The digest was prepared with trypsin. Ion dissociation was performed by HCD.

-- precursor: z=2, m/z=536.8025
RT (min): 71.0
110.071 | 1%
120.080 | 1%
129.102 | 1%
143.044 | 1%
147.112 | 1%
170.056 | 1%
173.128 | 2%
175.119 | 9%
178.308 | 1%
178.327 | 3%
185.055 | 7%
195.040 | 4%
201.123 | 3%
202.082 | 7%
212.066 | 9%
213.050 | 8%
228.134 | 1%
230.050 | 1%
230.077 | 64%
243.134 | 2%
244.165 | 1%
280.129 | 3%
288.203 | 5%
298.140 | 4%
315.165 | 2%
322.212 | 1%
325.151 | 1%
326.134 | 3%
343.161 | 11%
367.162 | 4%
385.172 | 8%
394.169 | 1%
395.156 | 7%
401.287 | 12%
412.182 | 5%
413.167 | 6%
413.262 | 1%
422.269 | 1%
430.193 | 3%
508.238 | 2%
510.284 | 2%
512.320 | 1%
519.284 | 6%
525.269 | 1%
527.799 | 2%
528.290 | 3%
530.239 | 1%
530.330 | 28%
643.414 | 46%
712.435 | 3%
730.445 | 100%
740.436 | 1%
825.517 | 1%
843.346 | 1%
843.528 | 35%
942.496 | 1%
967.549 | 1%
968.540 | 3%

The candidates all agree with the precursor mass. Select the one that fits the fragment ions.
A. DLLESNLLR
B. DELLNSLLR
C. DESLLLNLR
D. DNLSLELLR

DNLSLELLR, listed as D.

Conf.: very strong
Fragment annotation: 730.45 (y6) | 230.08 (b2) | 643.41 (y5) | 843.53 (y7) | 530.33 (y4) | 401.29 (y3) | 343.16 (b3) | 212.07 (b2-18) | 175.12 (y1) | 213.05 (b2-17) | 202.08 (a2) | 413.17 (b4-17) | 288.20 (y2) | 412.18 (b4-18) | 430.19 (b4) | 528.29 (precursor-17^2) | 712.44 (y6-18) | 326.13 (b3-17) | 201.12 (internal-LS) | 315.17 (a3) | 527.80 (precursor-18^2) | 173.13 (internal-LS-28) | 243.13 (internal-LE) | 325.15 (b3-18) | 422.27 (y7^2) | 322.21 (y5^2) | 825.52 (y7-18) | 512.32 (y4-18) | 413.26 (y7-18^2) | 525.27 (b5-18) | 228.13 (internal-NL)